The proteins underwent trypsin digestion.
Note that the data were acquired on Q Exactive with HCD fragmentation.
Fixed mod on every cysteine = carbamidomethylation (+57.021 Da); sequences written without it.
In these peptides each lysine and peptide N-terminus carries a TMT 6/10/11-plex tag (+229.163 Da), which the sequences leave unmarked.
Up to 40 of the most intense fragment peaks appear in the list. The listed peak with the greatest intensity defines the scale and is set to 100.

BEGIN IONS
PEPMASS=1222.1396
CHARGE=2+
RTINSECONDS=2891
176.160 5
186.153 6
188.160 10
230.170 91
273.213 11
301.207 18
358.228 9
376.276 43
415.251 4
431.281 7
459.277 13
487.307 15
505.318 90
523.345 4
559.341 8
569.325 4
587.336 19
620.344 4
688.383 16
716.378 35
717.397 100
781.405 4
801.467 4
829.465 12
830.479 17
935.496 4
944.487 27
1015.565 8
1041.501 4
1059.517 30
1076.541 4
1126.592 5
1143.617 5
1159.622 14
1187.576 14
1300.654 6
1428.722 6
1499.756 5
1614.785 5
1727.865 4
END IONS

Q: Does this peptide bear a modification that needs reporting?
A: No.

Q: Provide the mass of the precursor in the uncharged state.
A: 2442.265 Da, i.e. (m/z − 1.00728) × 2.

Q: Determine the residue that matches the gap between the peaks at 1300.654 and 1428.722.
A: The two peaks differ by 128.068; this matches glutamine (Q), residue mass 128.059.

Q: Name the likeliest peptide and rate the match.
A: {"AGTQELDDQIQANLPDEK": "secure"}

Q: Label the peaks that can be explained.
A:
717.40,y4
230.17,cleaved tag
505.32,y2
376.28,y1
716.38,b5
1059.52,b8
944.49,b7
587.34,b4
301.21,b1
830.48,y5
688.38,a5
487.31,y2-H2O
1187.58,b9
459.28,b3
829.47,b6
273.21,a1
358.23,b2
1015.57,y7
559.34,a4
431.28,a3
1428.72,b11
1300.65,b10
1143.62,y8
1126.59,y8-NH3
1499.76,b12
801.47,a6
1041.50,b8-H2O
569.33,b4-H2O
620.34,y3